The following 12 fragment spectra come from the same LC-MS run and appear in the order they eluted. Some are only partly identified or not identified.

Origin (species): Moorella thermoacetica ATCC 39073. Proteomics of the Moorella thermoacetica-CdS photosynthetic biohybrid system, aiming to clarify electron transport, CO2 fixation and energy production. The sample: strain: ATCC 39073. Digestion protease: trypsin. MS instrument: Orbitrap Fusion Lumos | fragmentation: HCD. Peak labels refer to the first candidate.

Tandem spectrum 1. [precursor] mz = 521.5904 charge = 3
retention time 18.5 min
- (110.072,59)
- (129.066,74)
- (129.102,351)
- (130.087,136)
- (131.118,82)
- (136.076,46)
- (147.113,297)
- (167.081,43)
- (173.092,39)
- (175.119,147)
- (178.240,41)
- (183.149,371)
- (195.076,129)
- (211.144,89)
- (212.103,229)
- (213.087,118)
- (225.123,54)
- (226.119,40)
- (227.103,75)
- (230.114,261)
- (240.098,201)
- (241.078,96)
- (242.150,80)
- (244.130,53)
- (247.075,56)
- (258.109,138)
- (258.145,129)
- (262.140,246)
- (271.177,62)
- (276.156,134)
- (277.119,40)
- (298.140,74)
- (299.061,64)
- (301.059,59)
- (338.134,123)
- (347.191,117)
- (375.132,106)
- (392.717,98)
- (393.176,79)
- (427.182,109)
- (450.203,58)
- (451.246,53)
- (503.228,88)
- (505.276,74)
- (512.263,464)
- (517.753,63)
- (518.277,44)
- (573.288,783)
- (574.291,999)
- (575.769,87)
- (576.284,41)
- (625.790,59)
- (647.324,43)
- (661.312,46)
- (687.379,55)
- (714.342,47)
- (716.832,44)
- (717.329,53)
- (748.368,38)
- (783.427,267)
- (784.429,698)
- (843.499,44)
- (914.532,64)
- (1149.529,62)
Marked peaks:
* 147.113 = y1 +K
* 276.156 = y2 +E
* 518.277 = y4 +LE
* 647.324 = y5 +E
* 517.753 = y9²⁺
* 1149.529 = y10 +N[+0.9840]
* 625.790 = y11²⁺ +T
* 661.312 = y12²⁺ +A
* 242.150 = b2 +LQ
* 129.102 = y1-H2O
* 130.087 = y1-NH3
* 258.145 = y2-H2O
* 716.832 = y13-NH3²⁺
* 225.123 = b2-NH3
* 717.329 = y13-NH3²⁺+i
Candidate: LQATN[+0.9840]GDSKELEEK [fairly high]

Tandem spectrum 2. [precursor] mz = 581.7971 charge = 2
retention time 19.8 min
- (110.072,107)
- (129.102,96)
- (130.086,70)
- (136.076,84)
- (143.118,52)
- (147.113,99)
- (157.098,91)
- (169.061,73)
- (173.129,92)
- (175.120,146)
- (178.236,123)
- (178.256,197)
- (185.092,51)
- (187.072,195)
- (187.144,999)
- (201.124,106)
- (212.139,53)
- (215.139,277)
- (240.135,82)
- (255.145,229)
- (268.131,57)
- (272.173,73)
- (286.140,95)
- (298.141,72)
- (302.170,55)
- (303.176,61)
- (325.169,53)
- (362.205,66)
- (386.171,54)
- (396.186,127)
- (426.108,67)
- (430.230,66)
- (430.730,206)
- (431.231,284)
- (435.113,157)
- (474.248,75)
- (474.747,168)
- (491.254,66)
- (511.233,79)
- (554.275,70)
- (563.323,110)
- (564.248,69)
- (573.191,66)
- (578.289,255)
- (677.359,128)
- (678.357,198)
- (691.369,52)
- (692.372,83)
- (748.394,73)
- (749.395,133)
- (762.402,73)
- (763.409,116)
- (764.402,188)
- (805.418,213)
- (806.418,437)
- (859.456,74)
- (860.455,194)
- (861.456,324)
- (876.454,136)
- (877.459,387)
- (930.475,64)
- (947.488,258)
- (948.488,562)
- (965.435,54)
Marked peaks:
* 175.120 = y1 +R
* 491.254 = y5
* 578.289 = y6 +S
* 677.359 = y7 +V
* 748.394 = y8 +A
* 805.418 = y9 +G
* 876.454 = y10 +A
* 187.072 = b2 +EG
* 286.140 = b3 +V
* 169.061 = b2-H2O
* 268.131 = b3-H2O
* 396.186 = b5-H2O
* 678.357 = y7+i
* 749.395 = y8+i
* 806.418 = y9+i
* 877.459 = y10+i
Candidate: EGVAGAVSAGSTR via the M+1 peak [high]

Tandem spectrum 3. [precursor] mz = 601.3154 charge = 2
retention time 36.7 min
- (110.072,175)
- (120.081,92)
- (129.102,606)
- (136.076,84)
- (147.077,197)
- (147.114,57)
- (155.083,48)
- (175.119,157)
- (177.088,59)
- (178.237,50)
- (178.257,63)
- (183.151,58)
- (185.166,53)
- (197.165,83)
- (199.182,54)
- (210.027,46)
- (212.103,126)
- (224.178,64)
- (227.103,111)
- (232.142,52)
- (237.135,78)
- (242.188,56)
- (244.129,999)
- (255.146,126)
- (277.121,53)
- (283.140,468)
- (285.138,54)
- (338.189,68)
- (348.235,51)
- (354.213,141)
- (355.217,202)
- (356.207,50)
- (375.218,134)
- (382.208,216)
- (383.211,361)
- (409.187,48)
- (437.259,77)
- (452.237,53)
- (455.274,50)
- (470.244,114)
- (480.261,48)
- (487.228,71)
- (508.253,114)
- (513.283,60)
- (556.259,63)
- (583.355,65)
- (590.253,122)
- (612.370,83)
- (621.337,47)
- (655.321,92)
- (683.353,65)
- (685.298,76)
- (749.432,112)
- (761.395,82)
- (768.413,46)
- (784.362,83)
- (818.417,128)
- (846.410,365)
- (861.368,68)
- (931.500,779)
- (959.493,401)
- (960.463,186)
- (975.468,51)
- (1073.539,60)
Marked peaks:
* 177.088 = y2 +SA
* 590.253 = y5 +HFE
* 861.368 = y8 +GDV
* 1073.539 = y10 +LV
* 242.188 = b2 +KL
* 612.370 = b6
* 749.432 = b7 +H
* 375.218 = b7²⁺
* 513.283 = b9²⁺ +FE
* 224.178 = b2-H2O
* 110.072 = immonium H
* 120.081 = immonium F
Candidate: KLVGDVHFESA [medium]

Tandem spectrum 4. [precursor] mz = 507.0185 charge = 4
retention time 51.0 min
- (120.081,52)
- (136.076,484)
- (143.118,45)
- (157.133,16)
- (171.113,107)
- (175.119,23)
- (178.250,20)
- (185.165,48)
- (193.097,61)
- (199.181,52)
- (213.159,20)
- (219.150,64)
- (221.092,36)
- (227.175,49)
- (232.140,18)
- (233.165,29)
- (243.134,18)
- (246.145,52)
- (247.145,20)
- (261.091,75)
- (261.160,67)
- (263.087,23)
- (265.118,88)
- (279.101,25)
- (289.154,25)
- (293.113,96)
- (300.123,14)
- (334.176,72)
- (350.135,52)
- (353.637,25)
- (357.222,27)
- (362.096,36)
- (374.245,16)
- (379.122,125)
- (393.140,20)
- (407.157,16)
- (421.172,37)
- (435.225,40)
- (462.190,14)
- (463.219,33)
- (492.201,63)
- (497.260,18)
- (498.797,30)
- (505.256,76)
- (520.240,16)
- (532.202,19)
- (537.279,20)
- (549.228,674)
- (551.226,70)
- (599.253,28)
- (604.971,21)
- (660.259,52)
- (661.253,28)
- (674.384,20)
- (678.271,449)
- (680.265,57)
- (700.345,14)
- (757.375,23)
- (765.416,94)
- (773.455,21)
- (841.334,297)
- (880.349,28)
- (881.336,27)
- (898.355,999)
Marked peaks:
* 175.119 = y1 +R
* 232.140 = y2 +G
* 462.190 = y4 +N[+0.9840]D
* 599.253 = y5 +H
* 497.260 = y9²⁺
* 757.375 = y14²⁺
* 505.256 = y14³⁺
* 604.971 = y17³⁺ +ALD
* 213.159 = b2 +VL
* 700.345 = y13-NH3²⁺
* 185.165 = a2
Candidate: VLALDPGHQTPALIHN[+0.9840]DGR [very low]

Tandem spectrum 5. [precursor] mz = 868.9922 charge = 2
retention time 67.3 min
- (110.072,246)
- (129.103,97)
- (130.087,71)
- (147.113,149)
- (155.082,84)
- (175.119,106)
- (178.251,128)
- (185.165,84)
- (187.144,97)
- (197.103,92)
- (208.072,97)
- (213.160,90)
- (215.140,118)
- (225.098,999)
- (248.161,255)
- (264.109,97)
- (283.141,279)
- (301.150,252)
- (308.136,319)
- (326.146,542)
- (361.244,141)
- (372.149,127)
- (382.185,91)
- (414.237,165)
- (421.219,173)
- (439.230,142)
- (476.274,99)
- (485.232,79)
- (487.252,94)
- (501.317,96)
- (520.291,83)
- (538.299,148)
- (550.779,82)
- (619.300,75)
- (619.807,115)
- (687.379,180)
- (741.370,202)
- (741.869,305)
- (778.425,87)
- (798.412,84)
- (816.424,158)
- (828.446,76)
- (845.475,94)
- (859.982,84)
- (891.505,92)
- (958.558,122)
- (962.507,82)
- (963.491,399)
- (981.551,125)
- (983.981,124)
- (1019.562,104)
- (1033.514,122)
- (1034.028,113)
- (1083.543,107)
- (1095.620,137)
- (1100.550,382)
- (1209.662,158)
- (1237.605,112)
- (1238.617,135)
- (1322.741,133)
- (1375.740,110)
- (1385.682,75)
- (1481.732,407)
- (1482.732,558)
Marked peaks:
* 147.113 = y1 +K
* 248.161 = y2 +T
* 361.244 = y3 +L
* 476.274 = y4 +D
* 845.475 = y7 +QQL
* 958.558 = y8 +L
* 1095.620 = y9 +H
* 1209.662 = y10 +N
* 1322.741 = y11 +L
* 301.150 = b3 +ATQ
* 414.237 = b4 +I
* 778.425 = b7 +LNH
* 891.505 = b8 +L
* 1019.562 = b9 +Q
* 1375.740 = b12 +QLD
* 129.103 = y1-H2O
* 130.087 = y1-NH3
* 828.446 = y7-NH3
* 155.082 = b2-H2O
* 283.141 = b3-H2O
* 859.982 = prec-NH3²⁺
* 485.232 = internal QQLD
* 110.072 = immonium H
Candidate: ATQILNHLQQLDLTK via the M+1 peak [high]

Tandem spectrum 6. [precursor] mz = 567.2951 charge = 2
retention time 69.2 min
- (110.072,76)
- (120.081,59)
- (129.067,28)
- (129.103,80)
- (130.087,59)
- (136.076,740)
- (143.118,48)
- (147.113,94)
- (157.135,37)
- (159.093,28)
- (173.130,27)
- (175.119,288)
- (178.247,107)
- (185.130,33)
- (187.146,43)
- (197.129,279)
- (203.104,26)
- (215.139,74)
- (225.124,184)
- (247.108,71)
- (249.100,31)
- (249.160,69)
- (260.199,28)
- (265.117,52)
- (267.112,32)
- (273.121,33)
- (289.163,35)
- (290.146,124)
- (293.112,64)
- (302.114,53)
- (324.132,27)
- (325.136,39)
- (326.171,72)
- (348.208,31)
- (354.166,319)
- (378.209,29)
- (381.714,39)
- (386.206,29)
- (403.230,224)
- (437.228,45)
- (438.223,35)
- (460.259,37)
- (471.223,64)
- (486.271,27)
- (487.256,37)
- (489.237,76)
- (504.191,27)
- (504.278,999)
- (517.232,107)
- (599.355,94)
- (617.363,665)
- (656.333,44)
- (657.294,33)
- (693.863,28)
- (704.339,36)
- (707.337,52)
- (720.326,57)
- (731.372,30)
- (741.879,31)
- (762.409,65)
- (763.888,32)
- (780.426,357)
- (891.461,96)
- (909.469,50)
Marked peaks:
* 175.119 = y1 +R
* 290.146 = y2 +D
* 403.230 = y3 +L
* 504.278 = y4 +T
* 617.363 = y5 +L
* 780.426 = y6 +Y
* 909.469 = y7 +E
* 225.124 = b2 +E[-18.0106]L
* 354.166 = b3 +E
* 517.232 = b4 +Y
* 273.121 = y2-NH3
* 386.206 = y3-NH3
* 486.271 = y4-H2O
* 487.256 = y4-NH3
* 599.355 = y5-H2O
* 762.409 = y6-H2O
* 381.714 = y6-H2O²⁺
* 891.461 = y7-H2O
* 197.129 = a2
* 326.171 = a3
* 489.237 = a4
* 187.146 = internal LT-CO
* 215.139 = internal LT
* 265.117 = internal EY-CO
* 293.112 = internal EY
* 136.076 = immonium Y
Candidate: E[-18.0106]LEYLTLDR [fairly high]

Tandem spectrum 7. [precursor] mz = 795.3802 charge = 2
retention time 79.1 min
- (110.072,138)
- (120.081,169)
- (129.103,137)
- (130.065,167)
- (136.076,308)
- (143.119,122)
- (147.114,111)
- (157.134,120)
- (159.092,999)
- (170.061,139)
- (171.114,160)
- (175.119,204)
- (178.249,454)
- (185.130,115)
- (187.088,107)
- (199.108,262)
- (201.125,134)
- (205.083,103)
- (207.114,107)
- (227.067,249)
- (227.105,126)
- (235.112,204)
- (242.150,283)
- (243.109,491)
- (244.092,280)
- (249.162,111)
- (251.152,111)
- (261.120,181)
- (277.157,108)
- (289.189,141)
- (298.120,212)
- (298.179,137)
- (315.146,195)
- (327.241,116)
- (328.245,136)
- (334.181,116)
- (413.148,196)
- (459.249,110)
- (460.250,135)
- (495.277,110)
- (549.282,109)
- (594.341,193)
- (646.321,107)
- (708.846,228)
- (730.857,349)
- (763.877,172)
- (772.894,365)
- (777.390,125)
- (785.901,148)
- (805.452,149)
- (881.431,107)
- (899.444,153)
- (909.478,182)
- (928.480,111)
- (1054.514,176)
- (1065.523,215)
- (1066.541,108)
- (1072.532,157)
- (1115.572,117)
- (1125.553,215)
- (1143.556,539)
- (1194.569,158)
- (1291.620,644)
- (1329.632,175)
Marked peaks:
* 261.120 = y2 +QN
* 495.277 = b4
* 594.341 = b5 +V
* 928.480 = b8 +GNY
* 1072.532 = b10 +GS
* 1143.556 = b11 +A
* 1329.632 = b12 +W
* 243.109 = y2-H2O
* 244.092 = y2-NH3
* 1054.514 = b10-H2O
* 1125.553 = b11-H2O
* 1115.572 = a11
* 110.072 = immonium H
* 120.081 = immonium F
* 136.076 = immonium Y
* 159.092 = immonium W
Candidate: FPHLVGNYGSAWQN [fairly high]

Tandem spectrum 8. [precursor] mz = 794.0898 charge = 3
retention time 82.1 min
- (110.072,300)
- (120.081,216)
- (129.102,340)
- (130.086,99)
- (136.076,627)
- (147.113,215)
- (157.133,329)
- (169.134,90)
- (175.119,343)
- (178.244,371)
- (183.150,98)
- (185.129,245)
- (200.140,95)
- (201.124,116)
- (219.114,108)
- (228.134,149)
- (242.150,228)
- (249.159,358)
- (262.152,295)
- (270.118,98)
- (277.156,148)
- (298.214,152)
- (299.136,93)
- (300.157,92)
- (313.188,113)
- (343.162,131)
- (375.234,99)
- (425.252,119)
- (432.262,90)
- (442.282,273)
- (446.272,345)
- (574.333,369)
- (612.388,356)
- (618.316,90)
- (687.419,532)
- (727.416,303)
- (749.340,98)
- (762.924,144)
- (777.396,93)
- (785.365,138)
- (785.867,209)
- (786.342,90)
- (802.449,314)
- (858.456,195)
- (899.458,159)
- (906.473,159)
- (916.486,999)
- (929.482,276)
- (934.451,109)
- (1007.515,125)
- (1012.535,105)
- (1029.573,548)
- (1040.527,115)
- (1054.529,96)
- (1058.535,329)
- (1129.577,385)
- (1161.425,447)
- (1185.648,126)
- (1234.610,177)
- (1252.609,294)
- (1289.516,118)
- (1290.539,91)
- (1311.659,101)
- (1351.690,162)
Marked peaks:
* 175.119 = y1 +R
* 262.152 = y2 +S
* 375.234 = y3 +I
* 446.272 = y4 +A
* 574.333 = y5 +Q
* 687.419 = y6 +I
* 802.449 = y7 +D
* 916.486 = y8 +N
* 1029.573 = y9 +L
* 1185.648 = y11 +GV
* 185.129 = b2 +AI
* 298.214 = b3 +L
* 906.473 = b8
* 1007.515 = b9 +T
* 1252.609 = b12 +STG
* 1351.690 = b13 +V
* 899.458 = y8-NH3
* 1012.535 = y9-NH3
* 1234.610 = b12-H2O
* 157.133 = a2
* 200.140 = internal VQ-CO
* 201.124 = internal IS
* 228.134 = internal VQ
* 242.150 = internal IQ
* 313.188 = internal IQA
* 343.162 = internal LND
* 110.072 = immonium H
Candidate: AILVQHN[+0.9840]ETSTGVLNDIQAISR [medium]; or AILVQ[+0.9840]HNETSTGVLNDIQAISR [very low]
Too few site-determining ions to place the modification firmly.

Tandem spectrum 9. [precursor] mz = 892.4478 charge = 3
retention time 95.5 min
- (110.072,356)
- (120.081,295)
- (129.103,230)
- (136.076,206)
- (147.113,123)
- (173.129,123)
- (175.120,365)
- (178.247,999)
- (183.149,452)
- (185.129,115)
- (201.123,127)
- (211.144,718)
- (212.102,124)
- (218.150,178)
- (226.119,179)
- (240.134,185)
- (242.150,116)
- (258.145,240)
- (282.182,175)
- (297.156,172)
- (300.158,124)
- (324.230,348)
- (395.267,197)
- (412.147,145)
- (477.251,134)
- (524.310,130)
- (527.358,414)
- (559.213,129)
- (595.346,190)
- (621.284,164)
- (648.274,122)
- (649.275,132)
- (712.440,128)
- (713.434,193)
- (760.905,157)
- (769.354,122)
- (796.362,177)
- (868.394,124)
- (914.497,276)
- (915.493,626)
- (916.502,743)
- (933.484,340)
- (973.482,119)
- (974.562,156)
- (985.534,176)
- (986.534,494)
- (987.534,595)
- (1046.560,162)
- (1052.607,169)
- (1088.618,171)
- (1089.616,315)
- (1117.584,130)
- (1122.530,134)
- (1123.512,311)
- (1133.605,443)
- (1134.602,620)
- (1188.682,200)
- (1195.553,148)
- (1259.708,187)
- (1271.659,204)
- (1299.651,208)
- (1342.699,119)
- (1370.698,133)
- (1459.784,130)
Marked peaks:
* 147.113 = y1 +K
* 477.251 = y4 +MAQ
* 933.484 = y10
* 1046.560 = y11 +L
* 1117.584 = y12 +A
* 1342.699 = y14 +PQ
* 129.103 = y1-H2O
* 258.145 = y2-NH3
Candidate: QDLESSLTSSAVN[+0.9840]PQALGTAAGVMAQK [very low]; or QDLESSLTSSAVNPQALGTAAGVMAQK via the M+1 peak [very low]
Either deamidation, or the instrument picked a heavier isotope.

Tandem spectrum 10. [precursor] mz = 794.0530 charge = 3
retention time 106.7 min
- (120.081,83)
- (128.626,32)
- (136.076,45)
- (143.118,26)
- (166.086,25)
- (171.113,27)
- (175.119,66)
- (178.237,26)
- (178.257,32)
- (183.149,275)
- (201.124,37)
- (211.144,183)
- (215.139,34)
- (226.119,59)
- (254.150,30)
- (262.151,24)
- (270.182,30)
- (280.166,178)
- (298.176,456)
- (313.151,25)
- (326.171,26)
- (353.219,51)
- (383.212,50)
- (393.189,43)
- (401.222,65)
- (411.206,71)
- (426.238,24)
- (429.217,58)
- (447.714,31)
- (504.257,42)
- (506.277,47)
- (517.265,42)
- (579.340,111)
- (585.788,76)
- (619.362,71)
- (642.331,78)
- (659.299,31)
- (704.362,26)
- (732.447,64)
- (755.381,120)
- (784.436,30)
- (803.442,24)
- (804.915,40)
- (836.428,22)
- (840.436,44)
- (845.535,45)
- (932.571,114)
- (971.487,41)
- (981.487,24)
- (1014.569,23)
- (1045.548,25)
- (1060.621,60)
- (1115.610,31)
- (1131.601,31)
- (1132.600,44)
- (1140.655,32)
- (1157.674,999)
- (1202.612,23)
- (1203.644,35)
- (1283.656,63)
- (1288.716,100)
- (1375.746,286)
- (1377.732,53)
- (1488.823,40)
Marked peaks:
* 166.086 = y1 +F
* 447.714 = b8²⁺
* 504.257 = b9²⁺ +I
* 585.788 = b10²⁺ +Y
* 1283.656 = b11 +L
* 642.331 = b11²⁺
* 755.381 = b13²⁺ +PE
* 804.915 = b14²⁺ +V
* 840.436 = b15²⁺ +A
* 971.487 = b17²⁺ +FD
* 120.081 = immonium F
* 136.076 = immonium Y
Candidate: RPGDAPHYIYLPEVAFDMAAF [fairly high]

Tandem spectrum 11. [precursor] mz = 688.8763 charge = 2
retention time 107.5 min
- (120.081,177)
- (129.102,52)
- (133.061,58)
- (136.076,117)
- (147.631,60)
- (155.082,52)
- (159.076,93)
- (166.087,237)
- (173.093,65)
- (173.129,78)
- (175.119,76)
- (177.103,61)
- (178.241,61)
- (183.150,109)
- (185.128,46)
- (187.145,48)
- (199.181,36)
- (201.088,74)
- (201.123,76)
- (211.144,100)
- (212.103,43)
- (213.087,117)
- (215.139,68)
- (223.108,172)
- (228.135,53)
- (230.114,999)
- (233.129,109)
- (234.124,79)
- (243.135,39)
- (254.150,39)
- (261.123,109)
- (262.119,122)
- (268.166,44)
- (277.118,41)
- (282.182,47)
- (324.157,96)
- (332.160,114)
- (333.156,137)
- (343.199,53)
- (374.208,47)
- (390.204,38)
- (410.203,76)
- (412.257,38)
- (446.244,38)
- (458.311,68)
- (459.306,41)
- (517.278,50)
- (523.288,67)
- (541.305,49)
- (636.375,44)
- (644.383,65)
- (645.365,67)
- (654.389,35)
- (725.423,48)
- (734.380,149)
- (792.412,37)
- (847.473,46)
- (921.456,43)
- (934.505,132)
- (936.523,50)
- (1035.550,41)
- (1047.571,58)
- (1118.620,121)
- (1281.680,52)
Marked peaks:
* 166.087 = y1 +F
* 223.108 = y2 +G
* 324.157 = y3 +T
* 201.088 = b2 +EA
* 541.305 = b6
* 654.389 = b7 +L
* 725.423 = b8 +A
* 410.203 = b5-H2O
* 523.288 = b6-H2O
* 636.375 = b7-H2O
* 936.523 = b11-H2O
* 173.093 = a2
* 212.103 = internal GAT-H2O
* 228.135 = internal LGG
* 230.114 = internal GAT
* 120.081 = immonium F
Candidate: EALGGLLAGATVTGF [high]

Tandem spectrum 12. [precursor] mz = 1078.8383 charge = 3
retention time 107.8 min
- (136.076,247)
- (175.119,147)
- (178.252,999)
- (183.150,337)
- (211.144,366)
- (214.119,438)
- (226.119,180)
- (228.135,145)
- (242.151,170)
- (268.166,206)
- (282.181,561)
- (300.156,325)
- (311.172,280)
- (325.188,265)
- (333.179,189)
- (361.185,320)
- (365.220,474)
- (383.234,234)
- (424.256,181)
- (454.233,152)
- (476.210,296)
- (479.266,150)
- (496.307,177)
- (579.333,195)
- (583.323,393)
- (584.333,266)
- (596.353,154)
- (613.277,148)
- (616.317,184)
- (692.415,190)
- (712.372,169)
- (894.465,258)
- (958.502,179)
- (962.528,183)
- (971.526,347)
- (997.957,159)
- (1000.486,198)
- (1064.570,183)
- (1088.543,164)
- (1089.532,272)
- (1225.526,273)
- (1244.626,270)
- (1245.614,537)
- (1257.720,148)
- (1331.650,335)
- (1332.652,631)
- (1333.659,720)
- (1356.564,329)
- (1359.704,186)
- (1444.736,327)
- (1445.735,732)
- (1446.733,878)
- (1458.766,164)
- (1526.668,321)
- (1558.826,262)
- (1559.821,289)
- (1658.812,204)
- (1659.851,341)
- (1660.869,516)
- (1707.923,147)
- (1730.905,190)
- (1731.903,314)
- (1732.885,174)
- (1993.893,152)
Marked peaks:
* 175.119 = y1 +R
* 361.185 = y3 +GE
* 476.210 = y4 +D
* 1225.526 = y11
* 1356.564 = y12 +M
* 1526.668 = y14 +GI
* 1993.893 = y18
* 300.156 = b3 +ADL
* 136.076 = immonium Y
Candidate: ADLVTAMVYEFPELQGIMGSYYAAHDGER via the M+1 peak [fairly high]